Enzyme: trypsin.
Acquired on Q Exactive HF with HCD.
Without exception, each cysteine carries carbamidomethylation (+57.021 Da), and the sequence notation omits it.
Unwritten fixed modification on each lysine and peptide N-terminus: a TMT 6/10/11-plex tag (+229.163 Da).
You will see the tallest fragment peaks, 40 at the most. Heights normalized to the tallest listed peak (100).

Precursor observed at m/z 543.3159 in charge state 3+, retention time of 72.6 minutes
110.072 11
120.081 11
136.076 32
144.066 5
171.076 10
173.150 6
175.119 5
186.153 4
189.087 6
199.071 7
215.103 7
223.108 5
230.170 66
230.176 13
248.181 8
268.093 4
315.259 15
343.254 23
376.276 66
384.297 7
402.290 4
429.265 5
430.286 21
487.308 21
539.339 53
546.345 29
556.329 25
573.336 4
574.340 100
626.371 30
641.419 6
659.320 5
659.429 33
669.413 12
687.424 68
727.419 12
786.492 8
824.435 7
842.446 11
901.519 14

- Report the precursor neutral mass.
  1626.926 Da. Working: subtract the proton mass 1.00728 from the m/z, then multiply by 3.

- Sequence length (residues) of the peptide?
  Residues: 11.

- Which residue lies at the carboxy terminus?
  That is lysine (K).

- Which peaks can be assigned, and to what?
  376.276: y1 +K, 539.339: y2 +Y, 626.371: y3 +S, 727.419: y4 +T, 842.446: y5 +D, 343.254: b1 +I, 430.286: b2 +S, 487.308: b3 +G, 574.340: b4 +S, 687.424: b5 +L, 786.492: b6 +V, 901.519: b7 +D, 824.435: y5-H2O, 556.329: b4-H2O, 669.413: b5-H2O, 315.259: a1, 402.290: a2, 546.345: a4, 659.429: a5, 171.076: int(TS-H2O), 189.087: int(TS), 215.103: int(VD), 136.076: Imm-Y, 230.170: whole tag

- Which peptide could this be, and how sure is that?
  ISGSLVDTSYK - almost certain

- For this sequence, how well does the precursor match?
  The calculated m/z comes out at 543.3151, for an error of +1.5 ppm.